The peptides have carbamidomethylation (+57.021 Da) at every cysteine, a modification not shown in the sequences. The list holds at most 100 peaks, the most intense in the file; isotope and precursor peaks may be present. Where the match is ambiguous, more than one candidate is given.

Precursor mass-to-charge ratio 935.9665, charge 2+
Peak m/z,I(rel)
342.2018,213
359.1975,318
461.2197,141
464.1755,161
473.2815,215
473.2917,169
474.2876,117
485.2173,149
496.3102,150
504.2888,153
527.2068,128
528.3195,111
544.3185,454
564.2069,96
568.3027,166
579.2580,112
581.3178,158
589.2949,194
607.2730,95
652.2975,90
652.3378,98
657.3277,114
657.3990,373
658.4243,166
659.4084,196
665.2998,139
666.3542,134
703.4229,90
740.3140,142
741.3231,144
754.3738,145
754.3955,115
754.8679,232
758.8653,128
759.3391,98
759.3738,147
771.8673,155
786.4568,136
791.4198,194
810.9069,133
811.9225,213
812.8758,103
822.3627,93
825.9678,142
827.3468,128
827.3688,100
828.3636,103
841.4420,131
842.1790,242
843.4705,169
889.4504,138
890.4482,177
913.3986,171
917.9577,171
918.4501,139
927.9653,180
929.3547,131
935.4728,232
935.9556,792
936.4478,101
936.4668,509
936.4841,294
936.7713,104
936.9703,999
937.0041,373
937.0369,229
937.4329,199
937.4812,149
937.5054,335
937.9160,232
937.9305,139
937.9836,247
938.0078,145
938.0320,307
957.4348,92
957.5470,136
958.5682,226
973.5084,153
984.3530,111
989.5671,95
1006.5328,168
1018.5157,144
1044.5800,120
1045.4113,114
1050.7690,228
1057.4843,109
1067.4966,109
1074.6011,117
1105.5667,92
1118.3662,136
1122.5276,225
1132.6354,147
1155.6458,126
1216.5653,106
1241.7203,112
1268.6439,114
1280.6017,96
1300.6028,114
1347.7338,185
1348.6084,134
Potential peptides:
* SYLGGFDSSSNVLAGQLR	90%
PTMs: none; Molecular formula: C81H127N23O28; Explained intensity: 12%; Bonds covered: 8 of 17; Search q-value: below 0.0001; Organism: Homo sapiens; Observed mass: 1869.918 Da
Ion assignments: 473.2815 -> y4, 544.3185 -> y5, 657.3990 -> y6, 957.5470 -> y9, 1044.5800 -> y10, 754.3738 -> y15^2, 810.9069 -> y16^2, 740.3140 -> b7, 827.3468 -> b8, 607.2730 -> b6-H2O, 474.2876 -> y4 M+1

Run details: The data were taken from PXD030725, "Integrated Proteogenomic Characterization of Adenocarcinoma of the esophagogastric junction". Species sampled: Homo sapiens. Conditions of this sample: material: esophagogastric junction tissue. Proteolysis: trypsin. Recorded on autoflex.